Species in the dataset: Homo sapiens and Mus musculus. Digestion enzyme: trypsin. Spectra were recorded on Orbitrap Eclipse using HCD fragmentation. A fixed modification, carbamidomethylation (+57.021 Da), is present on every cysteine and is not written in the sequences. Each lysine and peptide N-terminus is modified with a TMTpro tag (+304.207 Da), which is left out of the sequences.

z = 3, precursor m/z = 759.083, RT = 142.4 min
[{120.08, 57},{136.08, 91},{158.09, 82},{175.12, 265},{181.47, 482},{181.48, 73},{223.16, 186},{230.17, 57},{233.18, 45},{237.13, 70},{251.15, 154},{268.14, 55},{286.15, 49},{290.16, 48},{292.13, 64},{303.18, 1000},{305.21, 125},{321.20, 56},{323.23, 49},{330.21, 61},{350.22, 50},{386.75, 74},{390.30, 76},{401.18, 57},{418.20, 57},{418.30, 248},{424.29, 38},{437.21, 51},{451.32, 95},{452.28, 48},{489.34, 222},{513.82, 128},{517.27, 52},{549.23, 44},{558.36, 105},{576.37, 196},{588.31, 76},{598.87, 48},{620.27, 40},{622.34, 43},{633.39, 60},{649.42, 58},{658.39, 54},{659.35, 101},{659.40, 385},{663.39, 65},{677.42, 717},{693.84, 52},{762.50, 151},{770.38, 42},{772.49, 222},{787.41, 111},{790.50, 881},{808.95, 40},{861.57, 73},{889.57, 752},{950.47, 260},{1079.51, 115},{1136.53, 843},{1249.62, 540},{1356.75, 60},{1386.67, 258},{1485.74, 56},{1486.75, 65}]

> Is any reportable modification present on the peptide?
None.

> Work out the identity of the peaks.
136.08 is imm(Y), 158.09 is y1-NH3, 175.12 is y1, 223.16 is int HL-CO, 237.13 is int VH, 251.15 is int HL, 286.15 is y3-NH3, 292.13 is int YQ, 303.18 is y3, 305.21 is intact tag, 350.22 is int LVH, 390.30 is a1, 401.18 is y4-NH3, 418.20 is y4, 418.30 is b1, 437.21 is int HLGE, 489.34 is b2, 513.82 is b7++, 517.27 is y5, 558.36 is b3-H2O, 576.37 is b3, 588.31 is y6, 598.87 is b9++, 649.42 is a4, 659.35 is y7, 659.40 is b4-H2O, 663.39 is b10++, 677.42 is b4, 693.84 is y13++, 762.50 is a5, 770.38 is y8-NH3, 772.49 is b5-H2O, 787.41 is y8, 790.50 is b5, 808.95 is b12++, 861.57 is a6, 889.57 is b6, 950.47 is y9, 1079.51 is y10, 1136.53 is y11, 1249.62 is y12, 1386.67 is y13, 1485.74 is y14, 1486.75 is y14 iso1

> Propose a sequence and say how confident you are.
LASTLVHLGEYQAAVDGAR
Confidence: 99%
Close rivals: n/a

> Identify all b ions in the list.
b1, b2, b3, b4, b5, b6, b7, b9, b10 and b12.

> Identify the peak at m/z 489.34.
m/z 489.34: b2, the first 2 residues (LA), charge 1+.

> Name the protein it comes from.
Clathrin heavy chain 1 (CLTC, Q00610, Homo sapiens), residues 1227 to 1245; the same sequence is also encoded elsewhere (other genes: 2).